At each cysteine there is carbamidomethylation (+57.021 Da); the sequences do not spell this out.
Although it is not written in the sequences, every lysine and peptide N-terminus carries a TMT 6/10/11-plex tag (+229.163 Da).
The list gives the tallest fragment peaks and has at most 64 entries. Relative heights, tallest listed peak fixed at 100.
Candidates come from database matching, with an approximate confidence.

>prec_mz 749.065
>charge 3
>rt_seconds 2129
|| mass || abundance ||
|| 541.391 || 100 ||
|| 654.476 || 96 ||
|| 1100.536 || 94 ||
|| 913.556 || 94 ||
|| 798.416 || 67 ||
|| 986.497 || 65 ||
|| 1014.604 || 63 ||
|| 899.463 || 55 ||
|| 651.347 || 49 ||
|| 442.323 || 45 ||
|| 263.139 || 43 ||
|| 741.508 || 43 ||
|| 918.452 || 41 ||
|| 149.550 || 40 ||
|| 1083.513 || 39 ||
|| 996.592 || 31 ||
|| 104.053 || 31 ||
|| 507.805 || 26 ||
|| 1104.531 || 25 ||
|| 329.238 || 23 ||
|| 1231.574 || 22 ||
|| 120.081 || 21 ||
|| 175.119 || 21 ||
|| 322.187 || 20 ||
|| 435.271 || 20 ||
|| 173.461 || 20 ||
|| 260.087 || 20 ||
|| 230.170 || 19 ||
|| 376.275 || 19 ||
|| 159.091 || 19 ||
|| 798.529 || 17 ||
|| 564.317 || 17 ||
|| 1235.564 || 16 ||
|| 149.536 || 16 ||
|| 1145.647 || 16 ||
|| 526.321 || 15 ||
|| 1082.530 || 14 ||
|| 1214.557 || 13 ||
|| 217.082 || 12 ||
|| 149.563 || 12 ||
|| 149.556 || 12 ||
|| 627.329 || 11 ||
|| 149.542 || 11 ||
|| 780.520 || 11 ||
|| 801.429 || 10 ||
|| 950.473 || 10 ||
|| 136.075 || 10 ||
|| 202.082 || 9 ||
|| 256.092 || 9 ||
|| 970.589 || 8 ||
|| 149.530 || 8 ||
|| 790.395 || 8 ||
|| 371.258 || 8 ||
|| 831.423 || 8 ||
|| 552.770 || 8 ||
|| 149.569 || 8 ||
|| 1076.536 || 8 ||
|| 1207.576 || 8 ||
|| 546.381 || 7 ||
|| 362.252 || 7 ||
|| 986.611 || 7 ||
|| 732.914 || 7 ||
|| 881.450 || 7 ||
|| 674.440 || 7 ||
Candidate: VIVLSGDTMNSTFSEIFR
Assignment confidence: 99%
Competing matches: none
Calculated monoisotopic mass: 2244.1663 Da; Intensity explained: 71%; Bonds covered: 17 of 17; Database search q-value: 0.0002; Source protein: Transketolase-like protein 2 (TKTL2, Q9H0I9); Protein's organism: Homo sapiens; Neutral mass: 2244.173 Da
Fragment matches: M immonium 104.05; F immonium 120.08; y1 175.12; int. NS 202.08; int. DT 217.08; cleaved tag 230.17; int. SGD 260.09; y2 322.19; b1 329.24; y3 435.27; b2 442.32; b3 541.39; y4 564.32; y5 651.35; b4 654.48; b5 741.51; b6-H2O 780.52; y6 798.42; b6 798.53; y7-H2O 881.45; y7 899.46; b7 913.56; y8 986.50; a8 986.61; b8-H2O 996.59; b8 1014.60; y9-H2O 1082.53; y9-NH3 1083.51; y9 1100.54; b9 1145.65; y10-NH3 1214.56; y10 1231.57

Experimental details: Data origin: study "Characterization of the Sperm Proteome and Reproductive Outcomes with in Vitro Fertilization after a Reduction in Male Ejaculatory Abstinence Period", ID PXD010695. The sample was taken from Homo sapiens. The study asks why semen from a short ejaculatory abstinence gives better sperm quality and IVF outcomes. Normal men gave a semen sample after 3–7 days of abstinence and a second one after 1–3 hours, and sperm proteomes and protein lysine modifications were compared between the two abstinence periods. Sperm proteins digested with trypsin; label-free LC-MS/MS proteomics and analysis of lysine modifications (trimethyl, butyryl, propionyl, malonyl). The digesting enzyme was trypsin. MS2 spectra: HCD, acquired on Orbitrap Fusion.